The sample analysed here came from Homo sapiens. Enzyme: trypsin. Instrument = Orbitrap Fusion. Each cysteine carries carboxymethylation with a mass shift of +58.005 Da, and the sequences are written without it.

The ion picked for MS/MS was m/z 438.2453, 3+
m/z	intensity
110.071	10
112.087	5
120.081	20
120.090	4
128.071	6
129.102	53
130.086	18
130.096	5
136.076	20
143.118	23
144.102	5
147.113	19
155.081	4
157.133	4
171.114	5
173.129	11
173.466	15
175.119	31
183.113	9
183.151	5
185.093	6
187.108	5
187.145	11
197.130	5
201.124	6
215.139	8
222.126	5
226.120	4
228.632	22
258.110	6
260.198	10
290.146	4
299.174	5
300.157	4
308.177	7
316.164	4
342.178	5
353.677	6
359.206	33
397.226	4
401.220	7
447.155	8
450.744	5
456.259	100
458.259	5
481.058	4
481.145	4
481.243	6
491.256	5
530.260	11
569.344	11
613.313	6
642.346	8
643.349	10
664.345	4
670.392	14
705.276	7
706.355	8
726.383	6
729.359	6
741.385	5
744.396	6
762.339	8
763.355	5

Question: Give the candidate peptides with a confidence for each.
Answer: SGKQEITLPPSR (near certain, 99%)

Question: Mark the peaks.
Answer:
112.087 → imm R-NH3
175.119 → y1
228.632 → y4++
342.178 → y3-NH3
359.206 → y3
401.220 → b4
456.259 → y4
530.260 → b5
569.344 → y5
643.349 → b6
670.392 → y6
726.383 → b7-H2O
744.396 → b7

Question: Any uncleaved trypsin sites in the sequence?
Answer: 1 skipped, after K3.

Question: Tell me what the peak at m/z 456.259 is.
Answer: The identity of the m/z 456.259 peak is y4: the last 4 residues (PPSR), charge 1+.

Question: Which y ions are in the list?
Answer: y1, y3, y4, y5 and y6.

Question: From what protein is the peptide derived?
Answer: Cell surface glycoprotein MUC18 (MCAM, P43121), residues 593 to 604.